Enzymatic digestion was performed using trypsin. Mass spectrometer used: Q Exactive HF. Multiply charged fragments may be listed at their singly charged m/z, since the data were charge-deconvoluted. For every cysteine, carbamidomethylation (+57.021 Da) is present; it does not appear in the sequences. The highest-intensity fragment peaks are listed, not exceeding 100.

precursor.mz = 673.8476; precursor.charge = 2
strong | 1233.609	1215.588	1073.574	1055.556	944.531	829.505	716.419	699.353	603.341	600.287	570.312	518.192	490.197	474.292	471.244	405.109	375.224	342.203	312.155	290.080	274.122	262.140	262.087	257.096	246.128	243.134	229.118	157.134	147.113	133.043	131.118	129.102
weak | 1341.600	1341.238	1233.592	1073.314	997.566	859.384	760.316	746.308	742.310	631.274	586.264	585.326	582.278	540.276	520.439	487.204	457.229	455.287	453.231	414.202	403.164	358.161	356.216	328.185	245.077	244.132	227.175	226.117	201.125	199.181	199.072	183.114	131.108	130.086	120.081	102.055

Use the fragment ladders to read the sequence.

The precursor, m/z 673.8476 with charge state 2+, has neutral mass 1345.681 Da.

Take water plus a proton (19.018) as the start and read the y series from the C-terminus:
y1 147.113: +128.095 = K
y2 262.140: +115.027 = D
y3 375.224: +113.084 = L/I
y4 474.292: +99.068 = V
y5 603.341: +129.049 = E
y6 716.419: +113.078 = L/I
y7 829.505: +113.086 = L/I
y8 944.531: +115.026 = D
y9 1073.574: +129.043 = E
y10 1233.609: +160.035 = C(+57.02)
The whole peptide (MH+) lies 113.08 above the last y ion, matching L/I

b series, read from the N-terminus, starting from a proton (1.007):
b2 274.122: +273.115 = perhaps C(+57.02) + L/I, or S + W (order unknown)
b3 403.164: +129.042 = E
b4 518.192: +115.028 = D
b5 631.274: +113.082 = L/I

It matches ICEDILEVLDK, which is 1345.680 Da by calculation. Caveat: nothing in these steps tells L from I.

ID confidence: near certain, 99%
What each peak is: Imm-E at 102.055 | y1-H2O at 129.102 | y1-NH3 at 130.086 | Imm-C(cam) at 133.043 | y1 at 147.113 | int(IL-CO) at 199.181 | int(DI-CO) at 201.125 | int(IL) at 227.175 | int(DI) at 229.118 | int(LE) at 243.134 | y2-H2O at 244.132 | int(ED) at 245.077 | a2 at 246.128 | int(CE-CO) at 262.087 | y2 at 262.140 | b2 at 274.122 | int(CE) at 290.080 | int(VLD) at 328.185 | int(DIL) at 342.203 | int(ILE) at 356.216 | int(EDI) at 358.161 | y3 at 375.224 | b3 at 403.164 | int(CED) at 405.109 | int(ILEV) at 455.287 | int(EVLD) at 457.229 | int(EDIL) at 471.244 | y4 at 474.292 | a4 at 490.197 | b4 at 518.192 | y5-H2O at 585.326 | y5 at 603.341 | b5 at 631.274 | y6 at 716.419 | y7 at 829.505 | y8 at 944.531 | y9-H2O at 1055.556 | y9 at 1073.574 | y10-H2O at 1215.588 | y10 at 1233.609